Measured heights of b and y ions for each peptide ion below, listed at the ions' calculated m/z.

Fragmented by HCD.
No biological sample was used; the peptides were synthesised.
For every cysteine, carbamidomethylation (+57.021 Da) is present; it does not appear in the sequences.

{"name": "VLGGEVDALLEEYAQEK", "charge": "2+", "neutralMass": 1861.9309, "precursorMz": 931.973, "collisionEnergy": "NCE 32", "masses": [147.1128,213.1598,270.1812,276.1554,327.2027,404.2140,456.2453,475.2511,555.3137,638.3144,670.3406,741.3777,767.3570,854.4618,896.3996,967.5459,1009.4836,1096.5885,1122.5677,1193.6049,1308.6318,1407.7002,1536.7428,1593.7643,1650.7858,1763.8698], "heights": [10,69,19,24,14,39,61,81,13,74,9,15,55,8,77,2,100,1,56,46,85,45,7,10,43,2], "assignment": ["y1","b2","b3","y2","b4","y3","b5","y4","b6","y5","b7","b8","y6","b9","y7","b10","y8","b11","y9","y10","y11","y12","y13","y14","y15","y16"]}

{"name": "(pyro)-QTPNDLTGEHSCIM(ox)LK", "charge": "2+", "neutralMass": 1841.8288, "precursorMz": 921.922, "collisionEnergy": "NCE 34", "masses": [147.1128,213.0870,260.1969,310.1397,407.2323,424.1827,520.3163,539.2096,545.7546,596.2784,652.2937,652.8205,680.3470,710.3340,753.3414,767.3790,815.8818,904.4379,1033.4805,1076.4644,1090.5020,1163.4963,1191.5497,1304.6337,1323.5270,1436.6111,1583.6465], "heights": [40,7,33,3,30,9,11,100,10,13,13,12,13,12,14,32,20,43,11,14,41,8,41,6,13,11,6], "assignment": ["y1","b2","y2","b3","y3","b4","y4","b5","y9²⁺","y10²⁺","b6","y11²⁺","y5","y12²⁺","b7","y6","y14²⁺","y7","y8","b10","y9","b11","y10","y11","b12","b13","b14"]}

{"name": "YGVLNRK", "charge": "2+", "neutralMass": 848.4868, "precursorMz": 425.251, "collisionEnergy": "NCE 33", "masses": [147.1128,221.0921,265.6741,303.2139,315.2083,320.1605,343.7190,417.2568,530.3409,629.4093,686.4308], "heights": [11,35,6,5,10,6,14,30,83,29,100], "assignment": ["y1","b2","y4²⁺","y2","y5²⁺","b3","y6²⁺","y3","y4","y5","y6"]}

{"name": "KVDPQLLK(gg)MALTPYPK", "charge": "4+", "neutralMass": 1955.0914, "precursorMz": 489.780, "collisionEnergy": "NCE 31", "masses": [147.1128,228.1707,244.1656,252.6445,284.6581,303.1683,341.2001,343.1976,407.2289,440.2504,504.2816,506.2900,568.3090,581.8181,584.3314,605.3293,619.8499,638.3601,676.3920,681.3930,718.4134,789.4505,794.4771,920.4910,1036.6150], "heights": [15,5,100,32,5,5,3,43,15,6,91,3,53,12,2,32,9,14,5,35,11,11,24,14,3], "assignment": ["y1","b2","y2","y4²⁺","b5²⁺","y5²⁺","b6²⁺","b3","y3","b4","y4","y12³⁺","b5","y9²⁺","b9²⁺","y5","b10²⁺","y10²⁺","b11²⁺","b6","y6","y7","b7","y8","b8"]}

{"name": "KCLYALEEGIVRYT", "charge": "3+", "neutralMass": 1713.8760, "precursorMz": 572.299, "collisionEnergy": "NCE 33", "masses": [120.0655,283.1288,289.1329,318.6623,326.1949,375.2044,402.2169,439.2299,439.7257,538.2984,540.2902,565.2803,636.3174,651.3824,708.4039,716.8845,749.4014,837.4465,878.4440,966.4891,1007.4866,1064.5081,1177.5922], "heights": [9,8,3,1,2,2,10,35,2,100,1,12,70,21,93,4,46,48,20,18,2,12,2], "assignment": ["y1","y2","b2","b5²⁺","y5²⁺","b6²⁺","b3","y3","b7²⁺","y4","y9²⁺","b4","b5","y5","y6","b12²⁺","b6","y7","b7","y8","b8","b9","b10"]}

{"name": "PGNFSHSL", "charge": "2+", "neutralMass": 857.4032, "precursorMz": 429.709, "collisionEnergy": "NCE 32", "masses": [110.0706,132.1019,155.0815,219.1339,269.1244,320.6455,356.1928,364.1616,416.1928,443.2249,503.2249,640.2838,704.3362,761.3577], "heights": [100,45,46,42,29,29,44,21,9,20,9,12,12,55], "assignment": ["immonium H","y1","b2","y2","b3","b6²⁺","y3","b7²⁺","b4","y4","b5","b6","y6","y7"]}

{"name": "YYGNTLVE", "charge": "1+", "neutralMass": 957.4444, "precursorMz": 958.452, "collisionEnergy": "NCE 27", "masses": [148.0604,247.1288,327.1339,384.1554,461.2606,498.1983,599.2460,632.3250,712.3301,811.3985], "heights": [9,31,62,34,14,64,91,9,100,57], "assignment": ["y1","y2","b2","b3","y4","b4","b5","y6","b6","b7"]}

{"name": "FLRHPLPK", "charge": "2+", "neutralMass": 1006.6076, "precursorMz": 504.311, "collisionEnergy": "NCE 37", "masses": [147.1128,244.1656,261.1598,277.6635,326.1899,357.2496,382.7319,417.2609,454.3024,554.3198,651.3726,764.4566], "heights": [27,100,2,4,9,2,3,29,2,38,8,56], "assignment": ["y1","y2","b2","b4²⁺","b5²⁺","y3","b6²⁺","b3","y4","b4","b5","b6"]}

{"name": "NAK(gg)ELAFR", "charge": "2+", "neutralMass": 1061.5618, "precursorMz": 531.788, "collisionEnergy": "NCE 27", "masses": [175.1190,186.0873,322.1874,371.1981,393.2245,428.2252,439.2481,474.7667,506.3085,557.2678,635.3511,670.3519,741.3890,877.4890,888.4574,948.5261], "heights": [12,13,16,1,27,28,39,100,28,5,76,7,5,35,3,7], "assignment": ["y1","b2","y2","b6²⁺","y3","b3","y6²⁺","y7²⁺","y4","b4","y5","b5","b6","y6","b7","y7"]}

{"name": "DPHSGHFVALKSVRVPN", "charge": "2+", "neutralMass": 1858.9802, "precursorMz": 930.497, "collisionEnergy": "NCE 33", "masses": [213.0870,230.1135,350.1459,671.3835,755.9281,778.3267,799.4785,815.9443,824.4575,864.4706,872.9839,877.3951,983.5997,1082.6681,1229.7365,1366.7954,1423.8169,1510.8489], "heights": [8,3,5,9,13,4,10,7,45,20,100,4,14,12,14,9,7,12], "assignment": ["b2","y2","b3","y6","y14²⁺","b7","y7","b15²⁺","y15²⁺","b16²⁺","y16²⁺","b8","y9","y10","y11","y12","y13","y14"]}

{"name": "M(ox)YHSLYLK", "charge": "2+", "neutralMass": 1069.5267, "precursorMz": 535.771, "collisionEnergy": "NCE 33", "masses": [147.1128,260.1969,380.7213,423.2602,448.1649,462.2529,535.1970,623.3763,648.2810,760.4352,811.3444,923.4985,924.4284], "heights": [100,34,24,9,13,5,6,31,23,40,33,11,6], "assignment": ["y1","y2","y6²⁺","y3","b3","y7²⁺","b4","y5","b5","y6","b6","y7","b7"]}

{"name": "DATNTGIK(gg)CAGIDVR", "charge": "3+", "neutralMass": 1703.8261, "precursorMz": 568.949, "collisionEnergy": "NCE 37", "masses": [175.1190,187.0713,274.1874,288.1190,389.2143,502.2984,503.2096,516.7664,559.3198,573.3084,630.3569,652.3430,673.3151,790.3876,1032.5255,1145.6095,1202.6310,1303.6787], "heights": [16,17,100,4,12,5,2,6,39,2,34,1,1,40,13,2,4,1], "assignment": ["y1","b2","y2","b3","y3","y4","b5","y8²⁺","y5","y9²⁺","y6","y11²⁺","b7","y7","y8","y9","y10","y11"]}